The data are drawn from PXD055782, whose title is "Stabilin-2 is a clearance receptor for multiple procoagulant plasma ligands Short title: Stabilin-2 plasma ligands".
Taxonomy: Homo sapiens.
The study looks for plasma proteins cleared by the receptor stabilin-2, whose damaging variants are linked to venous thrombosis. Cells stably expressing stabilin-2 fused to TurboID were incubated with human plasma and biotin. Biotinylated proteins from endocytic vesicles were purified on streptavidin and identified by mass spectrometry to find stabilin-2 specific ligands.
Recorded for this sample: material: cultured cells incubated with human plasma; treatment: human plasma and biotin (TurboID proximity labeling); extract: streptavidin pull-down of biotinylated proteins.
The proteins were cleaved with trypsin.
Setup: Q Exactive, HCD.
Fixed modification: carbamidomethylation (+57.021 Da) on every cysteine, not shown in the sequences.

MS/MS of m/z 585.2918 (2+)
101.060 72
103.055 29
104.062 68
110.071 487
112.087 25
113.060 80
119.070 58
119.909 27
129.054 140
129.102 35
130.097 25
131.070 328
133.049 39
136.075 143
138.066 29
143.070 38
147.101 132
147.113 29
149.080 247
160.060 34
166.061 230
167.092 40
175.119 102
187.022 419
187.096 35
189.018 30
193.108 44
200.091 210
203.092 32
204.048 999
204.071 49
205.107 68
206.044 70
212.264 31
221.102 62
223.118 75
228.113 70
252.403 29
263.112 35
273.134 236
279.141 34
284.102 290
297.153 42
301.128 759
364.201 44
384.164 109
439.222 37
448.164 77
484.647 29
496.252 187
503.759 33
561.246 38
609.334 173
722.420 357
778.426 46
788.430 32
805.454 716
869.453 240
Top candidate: YHM(+15.99)LLGTYR - almost certain
Elemental formula: C53H80N14O14S
Calculated mass: 1168.5699 Da
Explained intensity: 45%
Cleavages seen: 6 of 8
Source protein: Stabilin-2 (STAB2, Q8WWQ8)
Position in protein: 1062-1070
Organism: Homo sapiens
Precursor neutral mass: 1168.569 Da
Order not fixed by the main ion series: G6-Y8
Fragment assignments:
immonium H: 110.071
immonium R-NH3: 112.087
immonium Y: 136.075
y_1: 175.119
a_2: 273.134
b_2: 301.128
b_3-CH4SO: 384.164
b_3: 448.164
y_4: 496.252
y_8++: 503.759
b_4: 561.246
y_5: 609.334
y_6: 722.420
y_7-CH4SO: 805.454
y_7: 869.453